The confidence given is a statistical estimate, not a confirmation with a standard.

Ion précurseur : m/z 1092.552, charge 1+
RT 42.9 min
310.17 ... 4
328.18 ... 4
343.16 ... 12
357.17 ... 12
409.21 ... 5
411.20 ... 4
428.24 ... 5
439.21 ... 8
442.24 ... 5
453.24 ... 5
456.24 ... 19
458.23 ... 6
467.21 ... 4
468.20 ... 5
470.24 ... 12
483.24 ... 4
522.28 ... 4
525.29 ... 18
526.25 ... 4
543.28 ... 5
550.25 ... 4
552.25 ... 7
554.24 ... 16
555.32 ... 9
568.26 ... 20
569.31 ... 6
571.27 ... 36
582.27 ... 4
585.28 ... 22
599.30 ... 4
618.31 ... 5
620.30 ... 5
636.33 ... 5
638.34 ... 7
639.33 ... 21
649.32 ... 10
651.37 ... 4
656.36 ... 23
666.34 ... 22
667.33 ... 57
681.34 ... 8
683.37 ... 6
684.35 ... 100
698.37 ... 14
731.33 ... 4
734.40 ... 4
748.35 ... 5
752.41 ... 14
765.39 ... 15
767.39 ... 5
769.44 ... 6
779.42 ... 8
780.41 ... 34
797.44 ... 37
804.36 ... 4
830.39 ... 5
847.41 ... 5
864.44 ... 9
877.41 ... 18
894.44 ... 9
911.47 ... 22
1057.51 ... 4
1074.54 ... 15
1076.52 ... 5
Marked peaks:
  409.21 y(3)
  636.33 y(5)
  864.44 y(7)
  328.18 b(3)
  571.27 b(5)
  684.35 b(6)
  797.44 b(7)
  911.47 b(8)
  748.35 y(6)-NH3
  847.41 y(7)-NH3
  439.21 b(4)-H2O
  554.24 b(5)-NH3
  666.34 b(6)-H2O
  667.33 b(6)-NH3
  779.42 b(7)-H2O
  780.41 b(7)-NH3
  894.44 b(8)-NH3
  543.28 a(5)
  656.36 a(6)
  769.44 a(7)
  1074.54 p-H2O
  343.16 int(VEN)
  357.17 int(ENL)
  456.24 int(VENL)
Suggested sequence: EVVENLLNY - 0.99
Modifications: none
Chemical formula: C49H77N11O17
Share of listed intensity explained: 60%
Bond coverage: 7 of 8
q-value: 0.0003
From protein: Glucocorticoid receptor (NR3C1, P04150)
Residues: 727-735
Organism: Homo sapiens
Observed mass: 1091.545 Da

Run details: The sample under study is from Homo sapiens. Sample details: material: pleural effusion cells; clinical group: epithelioid malignant pleural mesothelioma; extract: HLA class I peptides (W6/32 immunoprecipitation). Sample preparation did not include digestion with a protease. Which instrument? Bruker Daltonics timsTOF series.